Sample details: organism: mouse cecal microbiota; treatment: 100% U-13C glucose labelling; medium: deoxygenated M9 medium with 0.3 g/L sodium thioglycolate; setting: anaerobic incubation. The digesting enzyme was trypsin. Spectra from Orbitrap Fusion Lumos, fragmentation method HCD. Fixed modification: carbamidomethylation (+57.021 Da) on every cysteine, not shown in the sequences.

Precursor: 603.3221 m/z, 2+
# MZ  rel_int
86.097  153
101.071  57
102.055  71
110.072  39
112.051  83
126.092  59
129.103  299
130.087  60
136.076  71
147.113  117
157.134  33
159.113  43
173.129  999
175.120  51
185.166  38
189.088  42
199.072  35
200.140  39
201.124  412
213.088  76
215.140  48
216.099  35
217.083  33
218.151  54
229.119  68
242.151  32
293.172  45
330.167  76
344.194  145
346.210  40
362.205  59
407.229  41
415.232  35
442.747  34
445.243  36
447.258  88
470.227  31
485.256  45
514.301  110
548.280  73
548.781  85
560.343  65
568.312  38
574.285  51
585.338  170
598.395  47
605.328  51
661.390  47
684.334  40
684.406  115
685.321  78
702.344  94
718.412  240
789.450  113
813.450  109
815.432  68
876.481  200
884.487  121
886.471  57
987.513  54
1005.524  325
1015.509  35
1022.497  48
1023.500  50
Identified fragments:
y1 +K: 147.113
y2 +A: 218.151
y3 +Q: 346.210
y4 +T: 447.258
y5 +L: 560.343
y6 +T: 661.390
y7 +G: 718.412
y8 +A: 789.450
y9 +S: 876.481
y10 +E: 1005.524
b2 +TV: 201.124
b3 +E: 330.167
y1-H2O: 129.103
y1-NH3: 130.087
y2-H2O: 200.140
y10-H2O: 987.513
b5-H2O: 470.227
a2: 173.129
ES-CO internal: 189.088
ES-H2O internal: 199.072
TL internal: 215.140
SAG internal: 216.099
ES internal: 217.083
VE internal: 229.119
immonium L/I: 86.097
immonium Q: 101.071
immonium E: 102.055
Top hit: TVESAGTLTQAK
Match confidence: firm, 99%
Formula: C50H88N14O20 | Theoretical neutral mass: 1204.6299 Da | Share of listed intensity explained: 61% | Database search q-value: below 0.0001 | Stretches of unproven order: T1-V2